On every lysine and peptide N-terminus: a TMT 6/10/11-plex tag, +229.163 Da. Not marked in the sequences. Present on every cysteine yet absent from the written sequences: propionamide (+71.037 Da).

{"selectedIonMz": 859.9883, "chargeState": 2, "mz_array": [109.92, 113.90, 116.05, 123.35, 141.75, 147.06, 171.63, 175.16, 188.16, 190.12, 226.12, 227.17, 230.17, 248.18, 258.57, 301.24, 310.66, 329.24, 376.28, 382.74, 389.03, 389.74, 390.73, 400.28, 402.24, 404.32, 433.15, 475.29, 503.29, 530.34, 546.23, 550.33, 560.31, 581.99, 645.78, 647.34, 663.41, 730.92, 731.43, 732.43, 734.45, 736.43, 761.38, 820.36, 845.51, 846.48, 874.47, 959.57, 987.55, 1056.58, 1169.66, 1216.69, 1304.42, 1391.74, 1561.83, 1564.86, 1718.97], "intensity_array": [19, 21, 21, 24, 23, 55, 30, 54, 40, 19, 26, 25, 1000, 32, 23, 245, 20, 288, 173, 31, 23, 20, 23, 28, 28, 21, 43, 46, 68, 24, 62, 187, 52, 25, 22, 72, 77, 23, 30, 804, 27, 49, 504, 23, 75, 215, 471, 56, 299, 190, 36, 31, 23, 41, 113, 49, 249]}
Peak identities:
| m/z | ion |
|---|---|
| 376.28 | y1 |
| 550.33 | y2 |
| 663.41 | y3 |
| 732.43 | y4 |
| 845.51 | y5 |
| 1216.69 | y9 |
| 329.24 | b1 |
| 503.29 | b2 |
| 560.31 | b3 |
| 647.34 | b4 |
| 761.38 | b5 |
| 874.47 | b6 |
| 987.55 | b7 |
| 1056.58 | b8 |
| 1169.66 | b9 |
| 301.24 | a1 |
| 475.29 | a2 |
| 846.48 | a6 |
| 1718.97 | precursor |
| 433.15 | CGSN internal |
| 230.17 | cleaved tag |
Proposed peptide: VCGSNLLS[-18.0106]ICK, 90%
Modifications: dehydration on S8 | Calculated mass: 1717.9625 Da | Cleavages seen: 10 of 10 | Protein match: Myelin proteolipid protein (Plp1, P60202) | Location: 219-229 | Measured neutral mass: 1717.962 Da

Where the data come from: Organism(s): Mus musculus. Myelin purified from brain by sucrose gradient; acetone precipitation, DTT reduction, acrylamide alkylation, trypsin digestion, TMTsixplex labelling, OFFGEL fractionation (12 fractions), StageTip desalting; Easy-nLC C18 60 min gradient, Orbitrap Velos HCD top10. Protein cleavage by trypsin. Data were collected on LTQ Orbitrap Velos. The peak lists were processed by MaxQuant, which moves fragments of known charge to their 1+ m/z.